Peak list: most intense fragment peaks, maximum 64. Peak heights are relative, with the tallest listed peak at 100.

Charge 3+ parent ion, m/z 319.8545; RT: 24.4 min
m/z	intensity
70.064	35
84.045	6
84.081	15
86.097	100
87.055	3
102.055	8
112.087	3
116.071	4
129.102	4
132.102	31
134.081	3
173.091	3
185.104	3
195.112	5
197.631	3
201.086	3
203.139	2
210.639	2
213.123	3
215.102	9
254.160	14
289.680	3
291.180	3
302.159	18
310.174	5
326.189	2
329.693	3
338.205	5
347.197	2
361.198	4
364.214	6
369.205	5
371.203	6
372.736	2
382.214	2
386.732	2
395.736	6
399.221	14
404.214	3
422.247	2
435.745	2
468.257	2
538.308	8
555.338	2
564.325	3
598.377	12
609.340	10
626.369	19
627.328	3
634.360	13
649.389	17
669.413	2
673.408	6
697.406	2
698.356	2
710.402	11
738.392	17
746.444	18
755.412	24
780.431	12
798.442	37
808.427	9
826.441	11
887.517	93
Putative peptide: KARAQAEAL
Assignment confidence: 95%
Mods: none | Elemental formula: C40H72N14O13 | Monoisotopic mass: 956.5403 Da | Intensity explained: 42% | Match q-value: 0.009 | Protein: Chromobox protein homolog 6 (CBX6, O95503) | Species: Homo sapiens | Measured neutral mass: 956.542 Da | Order not shown by the fragments: K1-Q5
Fragment assignments: 84.045 [immonium E-H2O]; 84.081 [immonium K-NH3]; 86.097 [immonium L/I]; 102.055 [immonium E]; 112.087 [immonium R-NH3]; 132.102 [y1]; 203.139 [y2]; 369.205 [b7-H2O^2]; 371.203 [y7-NH3^2]; 538.308 [b5-NH3]; 555.338 [b5]; 598.377 [a6]; 609.340 [b6-NH3]; 626.369 [b6]; 738.392 [b7-NH3]; 755.412 [b7]; 808.427 [b8-H2O]; 826.441 [b8]

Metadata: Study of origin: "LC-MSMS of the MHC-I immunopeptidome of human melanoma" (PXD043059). The sample originates from Homo sapiens. The samples were not digested with a protease. Instrument used: orbitrap.